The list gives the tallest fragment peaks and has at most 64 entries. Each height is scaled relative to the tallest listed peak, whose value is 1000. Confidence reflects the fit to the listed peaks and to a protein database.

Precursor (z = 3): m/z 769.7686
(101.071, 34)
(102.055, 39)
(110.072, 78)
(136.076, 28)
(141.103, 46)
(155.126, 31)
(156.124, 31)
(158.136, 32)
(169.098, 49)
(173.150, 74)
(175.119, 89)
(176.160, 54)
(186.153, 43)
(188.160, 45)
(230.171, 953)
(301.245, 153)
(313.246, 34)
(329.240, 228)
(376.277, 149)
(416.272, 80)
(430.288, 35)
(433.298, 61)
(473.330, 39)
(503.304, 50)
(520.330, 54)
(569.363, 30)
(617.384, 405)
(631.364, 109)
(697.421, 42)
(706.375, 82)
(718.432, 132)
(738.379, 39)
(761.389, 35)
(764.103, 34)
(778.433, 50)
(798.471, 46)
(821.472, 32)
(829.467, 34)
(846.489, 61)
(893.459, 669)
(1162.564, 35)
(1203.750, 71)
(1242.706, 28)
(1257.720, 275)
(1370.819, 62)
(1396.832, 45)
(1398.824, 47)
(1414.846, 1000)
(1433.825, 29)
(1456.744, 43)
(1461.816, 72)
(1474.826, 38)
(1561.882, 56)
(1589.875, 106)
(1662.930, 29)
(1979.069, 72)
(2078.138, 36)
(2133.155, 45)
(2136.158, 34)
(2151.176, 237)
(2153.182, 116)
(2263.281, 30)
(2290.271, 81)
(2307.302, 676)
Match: [+229.1629]-VSSQFDPNK[+229.1629]QTPSGK[+229.1629]
Reliability: 99%
Modifications: a TMT 6/10/11-plex tag on the N-terminus, a TMT 6/10/11-plex tag on K9 and a TMT 6/10/11-plex tag on K15
Calculated monoisotopic mass: 2306.2839 Da
Error: +0.0 ppm
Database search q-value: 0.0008
Protein match: Exosome complex component 10 (EXOSC10, Q01780)
Measured neutral mass: 2306.284 Da
Residues the ladder does not order: P7-N8
Fragment assignments:
* 376.277 = y1
* 433.298 = y2
* 520.330 = y3
* 617.384 = y4
* 718.432 = y5
* 846.489 = y6
* 1203.750 = y7
* 1414.846 = y9
* 1979.069 = y14
* 329.240 = b1
* 416.272 = b2
* 503.304 = b3
* 631.364 = b4
* 778.433 = b5
* 893.459 = b6
* 1461.816 = b9
* 1589.875 = b10
* 829.467 = y6-NH3
* 1396.832 = y9-H2O
* 301.245 = a1
* 1433.825 = a9
* 1561.882 = a10
* 764.103 = prec-NH3^3
* 2307.302 = prec
* 569.363 = internal-PNK[+229.1629]
* 697.421 = internal-PNK[+229.1629]Q
* 798.471 = internal-PNK[+229.1629]QT
* 101.071 = Q immonium
* 230.171 = cleaved tag

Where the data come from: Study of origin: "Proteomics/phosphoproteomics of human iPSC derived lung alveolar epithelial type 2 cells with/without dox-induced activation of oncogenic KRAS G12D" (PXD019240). Organism: Homo sapiens. Digestion protease: trypsin. The mass spectrometer was Q Exactive HF-X. These are deconvoluted peaks, so an ion of higher charge, the precursor included, can appear at its 1+ m/z.